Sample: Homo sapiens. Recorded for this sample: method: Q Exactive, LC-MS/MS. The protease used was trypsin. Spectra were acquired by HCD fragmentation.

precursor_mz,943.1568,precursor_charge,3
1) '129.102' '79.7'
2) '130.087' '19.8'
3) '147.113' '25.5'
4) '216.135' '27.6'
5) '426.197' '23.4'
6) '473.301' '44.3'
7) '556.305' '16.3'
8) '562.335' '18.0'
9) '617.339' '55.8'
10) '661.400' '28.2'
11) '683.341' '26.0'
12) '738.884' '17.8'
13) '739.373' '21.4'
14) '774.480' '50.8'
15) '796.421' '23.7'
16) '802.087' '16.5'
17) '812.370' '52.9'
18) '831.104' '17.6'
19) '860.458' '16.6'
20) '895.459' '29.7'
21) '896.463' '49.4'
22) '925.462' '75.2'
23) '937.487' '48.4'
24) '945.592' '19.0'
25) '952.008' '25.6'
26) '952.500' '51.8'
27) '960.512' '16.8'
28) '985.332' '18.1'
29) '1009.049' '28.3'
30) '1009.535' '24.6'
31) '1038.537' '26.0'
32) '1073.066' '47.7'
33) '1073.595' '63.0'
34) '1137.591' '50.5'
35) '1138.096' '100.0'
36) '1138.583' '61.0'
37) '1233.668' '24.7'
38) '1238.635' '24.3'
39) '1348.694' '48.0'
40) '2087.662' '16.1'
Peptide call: [Gln->pyro-Glu]-QNLSKEELIAELQDC[Carbamidomethyl]EGLIVRSATK
Confidence: 0.99
Could also be: -
Modifications: cyclisation to pyroglutamate on the N-terminus and carbamidomethylation on C15
Error: +1.9 ppm
Bonds covered: 14 of 24
Taxon: Homo sapiens
Stretches of unproven order: Q1-S4, A10-E11, C15-L18, R21-T24
Assigned peaks:
ion	m/z
y1-H2O	129.102
y1-NH3	130.087
y1	147.113
int. SK	216.135
b4	426.197
y5	562.335
y11^2	617.339
y6	661.400
b6	683.341
y13^2	738.884
y7	774.480
b7	812.370
y16^2	895.459
b8	925.462
prec-NH3^3	937.487
y17^2	952.008
b9	1038.537
y19^2	1073.066
y20^2	1137.591
y20^2 iso1	1138.096
y11	1233.668
b11	1238.635
y12	1348.694